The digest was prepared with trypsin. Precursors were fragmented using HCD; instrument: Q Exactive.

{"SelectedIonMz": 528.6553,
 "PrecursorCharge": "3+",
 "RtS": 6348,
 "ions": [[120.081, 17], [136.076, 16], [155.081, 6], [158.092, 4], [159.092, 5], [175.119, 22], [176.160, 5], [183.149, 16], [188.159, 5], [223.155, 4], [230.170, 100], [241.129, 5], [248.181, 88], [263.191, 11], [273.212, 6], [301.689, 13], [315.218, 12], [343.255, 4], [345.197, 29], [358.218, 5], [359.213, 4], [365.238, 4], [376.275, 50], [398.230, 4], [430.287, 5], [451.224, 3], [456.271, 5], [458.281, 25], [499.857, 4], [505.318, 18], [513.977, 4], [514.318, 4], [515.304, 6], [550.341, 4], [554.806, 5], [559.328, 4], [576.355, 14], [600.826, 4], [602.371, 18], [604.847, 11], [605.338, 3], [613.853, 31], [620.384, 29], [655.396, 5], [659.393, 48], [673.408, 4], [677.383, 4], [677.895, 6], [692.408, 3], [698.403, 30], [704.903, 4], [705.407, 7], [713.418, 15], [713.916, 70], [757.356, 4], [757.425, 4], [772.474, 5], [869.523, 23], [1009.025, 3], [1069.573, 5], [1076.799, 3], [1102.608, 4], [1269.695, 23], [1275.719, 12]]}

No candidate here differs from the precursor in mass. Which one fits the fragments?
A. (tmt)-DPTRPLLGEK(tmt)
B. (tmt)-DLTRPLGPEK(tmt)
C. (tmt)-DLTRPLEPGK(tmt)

Answer: B
Matched b and y fragment ions: 5 for A, 13 for B and 10 for C.

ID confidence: 0.99
Peaks accounted for:
whole tag: 230.170
y3^2: 301.689
b1: 345.197
b4^2: 358.218
y1: 376.275
b5-NH3^2: 398.230
a2: 430.287
b2: 458.281
y2: 505.318
b3: 559.328
y3: 602.371
b9^2: 604.847
y9^2: 620.384
y4: 659.393
b4-NH3: 698.403
y5: 772.474
y6: 869.523